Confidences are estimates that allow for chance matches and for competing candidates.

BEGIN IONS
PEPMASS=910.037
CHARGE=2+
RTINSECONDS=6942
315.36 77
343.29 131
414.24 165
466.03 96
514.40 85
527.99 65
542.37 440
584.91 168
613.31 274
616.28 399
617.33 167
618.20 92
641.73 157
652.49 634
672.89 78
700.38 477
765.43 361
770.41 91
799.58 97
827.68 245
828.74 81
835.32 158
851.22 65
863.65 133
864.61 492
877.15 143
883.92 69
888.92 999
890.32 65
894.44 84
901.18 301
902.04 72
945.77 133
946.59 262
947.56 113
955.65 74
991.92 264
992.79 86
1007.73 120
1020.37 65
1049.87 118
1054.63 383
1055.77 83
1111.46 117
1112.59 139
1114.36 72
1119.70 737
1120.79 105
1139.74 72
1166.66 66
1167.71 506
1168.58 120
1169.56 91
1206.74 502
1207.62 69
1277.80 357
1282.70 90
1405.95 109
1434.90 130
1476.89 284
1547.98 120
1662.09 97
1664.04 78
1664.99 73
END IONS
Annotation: y6 = 652.49; y7 = 765.43; y8 = 894.44; y10 = 1119.70; y11 = 1206.74; y12 = 1277.80; y13 = 1405.95; y14 = 1476.89; b1 = 343.29; b2 = 414.24; b3 = 542.37; b4 = 613.31; b5 = 700.38; b8 = 1054.63; b9 = 1167.71; b12 = 1434.90; b13 = 1547.98; a1 = 315.36; a3 = 514.40; a9 = 1139.74; precursor-H2O++ = 901.18; b8 isotope = 1055.77; y10 isotope = 1120.79; b9 isotope = 1168.58; y11 isotope = 1207.62
Proposed peptide: [TMT6plex]-LAQASPQEIPGILPR (almost certain, 99%)
Chemical formula: C79[13C]4H140N21[15N]O23
Calculated monoisotopic mass: 1818.0566 Da
Backbone bonds with an ion: 10 of 14
Species: Paratrimastix pyriformis
Order taken from the database: P6-Q7, P10-I12, P14-R15

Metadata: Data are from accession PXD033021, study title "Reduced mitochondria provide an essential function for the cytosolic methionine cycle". The sample is from Paratrimastix pyriformis. Sample conditions: material: cells; tmt channels: differential centrifugation subcellular fractions (LOPIT). Protease used: trypsin. Fragmentation: CID; instrument: Orbitrap Fusion. MS2 resolution: low (0.5 m/z tolerance).